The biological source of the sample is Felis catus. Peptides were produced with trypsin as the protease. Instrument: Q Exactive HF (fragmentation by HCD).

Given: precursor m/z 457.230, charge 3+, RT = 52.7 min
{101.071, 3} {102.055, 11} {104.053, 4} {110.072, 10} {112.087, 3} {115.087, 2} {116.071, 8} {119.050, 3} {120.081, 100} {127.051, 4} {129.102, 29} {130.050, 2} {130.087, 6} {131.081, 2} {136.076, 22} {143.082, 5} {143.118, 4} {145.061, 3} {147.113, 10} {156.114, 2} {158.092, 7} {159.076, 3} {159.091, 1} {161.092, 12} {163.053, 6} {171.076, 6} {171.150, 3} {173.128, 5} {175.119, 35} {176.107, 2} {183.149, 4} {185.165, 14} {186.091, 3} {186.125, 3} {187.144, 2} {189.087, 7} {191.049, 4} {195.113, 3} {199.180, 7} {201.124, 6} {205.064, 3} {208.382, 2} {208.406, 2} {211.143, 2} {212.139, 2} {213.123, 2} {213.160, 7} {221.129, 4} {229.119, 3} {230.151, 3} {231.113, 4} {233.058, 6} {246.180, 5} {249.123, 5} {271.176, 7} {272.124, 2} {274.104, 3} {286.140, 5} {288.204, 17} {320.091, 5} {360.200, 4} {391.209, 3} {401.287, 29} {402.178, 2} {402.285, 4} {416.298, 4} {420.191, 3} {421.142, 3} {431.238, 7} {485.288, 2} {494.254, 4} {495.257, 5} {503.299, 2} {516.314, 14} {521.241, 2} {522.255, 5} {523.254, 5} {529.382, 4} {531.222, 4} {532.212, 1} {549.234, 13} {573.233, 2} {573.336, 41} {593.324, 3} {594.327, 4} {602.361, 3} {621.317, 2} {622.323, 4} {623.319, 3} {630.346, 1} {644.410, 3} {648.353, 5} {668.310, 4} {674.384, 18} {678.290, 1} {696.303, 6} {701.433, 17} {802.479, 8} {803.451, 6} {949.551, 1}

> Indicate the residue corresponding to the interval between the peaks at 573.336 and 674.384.
The gap amounts to 101.048; the matching residue is threonine (T) at residue mass 101.048.

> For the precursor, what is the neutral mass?
A neutral mass of 1368.668 Da follows from (m/z − 1.00728) × 3.

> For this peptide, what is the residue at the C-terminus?
Arginine, i.e. R.

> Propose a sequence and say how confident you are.
KTSCEFTGDILR (prob. 99%)

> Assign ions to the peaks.
y1 175.12; y2 288.20; y3 401.29; y4 516.31; y5 573.34; y6 674.38; b2 230.15; b4 420.19; b5 549.23; b6 696.30; y1-NH3 158.09; y2-NH3 271.18; b2-H2O 212.14; b2-NH3 213.12; b4-H2O 402.18; b5-H2O 531.22; b5-NH3 532.21; b6-H2O 678.29; a5 521.24; a6 668.31; TG-CO internal 131.08; TG internal 159.08; TS-CO internal 161.09; SC-CO internal 163.05; TS-H2O internal 171.08; TS internal 189.09; SC internal 191.05; DI-CO internal 201.12; CE-CO internal 205.06; FT-CO internal 221.13; DI internal 229.12; FT-H2O internal 231.11; CE internal 233.06; FT internal 249.12; TGD internal 274.10; GDI internal 286.14; SCE internal 320.09; TSCE internal 421.14; immonium E 102.06; immonium R-NH3 112.09; immonium F 120.08

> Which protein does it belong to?
V-type proton ATPase subunit B, brain isoform (PGM1, A0ABI7ZMF7), residues 267 to 278.